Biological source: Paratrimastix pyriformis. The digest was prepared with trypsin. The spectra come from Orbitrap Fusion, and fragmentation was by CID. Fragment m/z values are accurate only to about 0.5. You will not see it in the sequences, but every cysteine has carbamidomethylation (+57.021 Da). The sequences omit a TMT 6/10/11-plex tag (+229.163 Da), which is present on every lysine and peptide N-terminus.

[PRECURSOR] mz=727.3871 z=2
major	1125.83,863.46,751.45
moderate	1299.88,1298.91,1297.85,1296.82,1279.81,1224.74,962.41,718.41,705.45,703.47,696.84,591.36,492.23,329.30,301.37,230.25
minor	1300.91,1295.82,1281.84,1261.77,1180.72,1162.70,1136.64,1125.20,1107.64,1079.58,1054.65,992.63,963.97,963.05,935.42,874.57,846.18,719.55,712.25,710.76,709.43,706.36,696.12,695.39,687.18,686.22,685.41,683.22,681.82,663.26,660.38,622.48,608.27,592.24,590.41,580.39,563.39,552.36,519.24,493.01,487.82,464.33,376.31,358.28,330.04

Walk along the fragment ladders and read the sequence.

Precursor neutral mass is 1452.760 Da (m/z 727.3871, charge state 2+).

From a start of water plus a proton (19.018), the y ions read from the C-terminal end:
y(n) 519.24: +500.22 = a gap, left open
y(n) 703.47: +184.23 = possibly A + L/I, or P + S (order not shown)
y(n) 863.46: +159.99 = C(+57.02)
y(n) 962.41: +98.95 = V
y(n) 1125.83: +163.42 = Y
Interval from the last y ion to the full peptide (MH+): 327.94 = V with the terminal +229.16

b ions read from the N-terminal end; the starting point is a proton (1.007):
b1 329.30: +328.29 = V with the terminal +229.16
b2 492.23: +162.93 = Y
b3 591.36: +99.13 = V
b4 751.45: +160.09 = C(+57.02)
b6 935.42: +183.97 = possibly A + L/I, or P + S (order not shown)
b7 992.63: +57.21 = G
b8 1079.58: +86.95 = S
b9 1180.72: +101.14 = T
b10 1279.81: +99.09 = V
Whole peptide (MH+, less water) minus the last b ion: 155.95 = R

Combined: VYVC[183.97 Da]GSTVR. These steps give only the mass of each gap.

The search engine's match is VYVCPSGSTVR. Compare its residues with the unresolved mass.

- PS: calculated 184.085, observed 183.97
Its calculated mass is 1452.760 Da, and the precursor gives 1452.760.

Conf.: confident
Peak annotations: y5 (519.24), y7 (703.47), y8 (863.46), y9 (962.41), y10 (1125.83), b1 (329.30), b2 (492.23), b3 (591.36), b4 (751.45), b6 (935.42), b7 (992.63), b8 (1079.58), b9 (1180.72), b10 (1279.81), y3-17 (358.28), y7-18 (685.41), y10-18 (1107.64), b9-18 (1162.70), b10-18 (1261.77), a1 (301.37), a2 (464.33), a3 or y10^2 (563.39), p-18^2 (718.41), b3 iso1 (592.24)